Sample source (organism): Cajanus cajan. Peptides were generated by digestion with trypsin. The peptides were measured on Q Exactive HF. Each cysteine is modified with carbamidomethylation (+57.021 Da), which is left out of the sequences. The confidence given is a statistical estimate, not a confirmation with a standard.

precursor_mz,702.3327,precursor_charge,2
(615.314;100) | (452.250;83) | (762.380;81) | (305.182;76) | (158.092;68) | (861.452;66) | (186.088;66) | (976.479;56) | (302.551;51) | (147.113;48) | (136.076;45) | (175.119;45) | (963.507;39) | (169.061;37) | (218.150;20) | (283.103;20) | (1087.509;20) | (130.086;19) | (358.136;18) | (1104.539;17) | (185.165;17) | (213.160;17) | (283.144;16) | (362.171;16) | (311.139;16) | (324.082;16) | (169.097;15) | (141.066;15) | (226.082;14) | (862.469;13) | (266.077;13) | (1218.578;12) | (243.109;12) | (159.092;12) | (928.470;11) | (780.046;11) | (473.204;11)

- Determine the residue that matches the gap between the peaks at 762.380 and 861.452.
  Observed 99.072, residue mass 99.068, matched to valine (V).

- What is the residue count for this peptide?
  12 residues.

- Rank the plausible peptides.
  1) NANQDVFYFSAK - 0.99

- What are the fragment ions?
  y1 +K 147.113 | y2 +A 218.150 | y3 +S 305.182 | y4 +F 452.250 | y5 +Y 615.314 | y6 +F 762.380 | y7 +V 861.452 | y8 +D 976.479 | y9 +Q 1104.539 | y10 +N 1218.578 | b2 +NA 186.088 | y1-NH3 130.086 | y9-NH3 1087.509 | b2-NH3 169.061 | b3-NH3 283.103 | a2 158.092 | int(NQ) 243.109 | int(FY-CO) 283.144 | int(FY) 311.139 | int(NQD) 358.136 | int(DVF) 362.171 | immonium Y 136.076